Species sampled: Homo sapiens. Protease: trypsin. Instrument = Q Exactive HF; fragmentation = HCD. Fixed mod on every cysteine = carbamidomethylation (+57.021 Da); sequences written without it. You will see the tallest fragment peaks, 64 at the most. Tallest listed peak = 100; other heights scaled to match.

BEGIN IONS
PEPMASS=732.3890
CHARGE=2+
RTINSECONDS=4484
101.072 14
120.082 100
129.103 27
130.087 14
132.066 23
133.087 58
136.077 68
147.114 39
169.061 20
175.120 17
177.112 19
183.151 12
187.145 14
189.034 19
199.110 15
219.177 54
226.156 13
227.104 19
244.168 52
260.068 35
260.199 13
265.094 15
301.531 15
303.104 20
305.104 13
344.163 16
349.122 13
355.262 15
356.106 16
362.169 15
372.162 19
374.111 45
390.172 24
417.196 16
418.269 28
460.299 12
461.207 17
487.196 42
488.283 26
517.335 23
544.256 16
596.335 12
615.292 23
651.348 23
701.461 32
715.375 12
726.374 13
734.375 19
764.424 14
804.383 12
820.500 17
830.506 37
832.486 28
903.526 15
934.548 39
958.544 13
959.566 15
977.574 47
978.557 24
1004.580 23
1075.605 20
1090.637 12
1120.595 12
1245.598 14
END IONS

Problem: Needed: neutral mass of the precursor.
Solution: Result 1462.763 Da; calc: (m/z − 1.00728) × 2.

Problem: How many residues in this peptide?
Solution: 13 amino acid residues.

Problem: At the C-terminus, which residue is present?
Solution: K, that is, lysine.

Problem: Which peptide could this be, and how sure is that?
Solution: (fo)-CANLFEALVGTLK [probable, 90%]

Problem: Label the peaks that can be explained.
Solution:
147.114  y1
260.199  y2
418.269  y4
517.335  y5
701.461  y7
830.506  y8
977.574  y9
189.034  b1
260.068  b2
374.111  b3
487.196  b4
129.103  y1-H2O
130.087  y1-NH3
959.566  y9-H2O
356.106  b3-H2O
120.082  imm F

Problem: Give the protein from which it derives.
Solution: Costars family protein ABRACL (ABRACL, Q9P1F3), residues 39 to 51.

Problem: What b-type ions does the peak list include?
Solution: b1, b2, b3 and b4.

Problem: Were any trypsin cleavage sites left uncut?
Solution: No, none.

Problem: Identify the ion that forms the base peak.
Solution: The identity of the m/z 120.082 peak is imm F: the immonium ion of phenylalanine.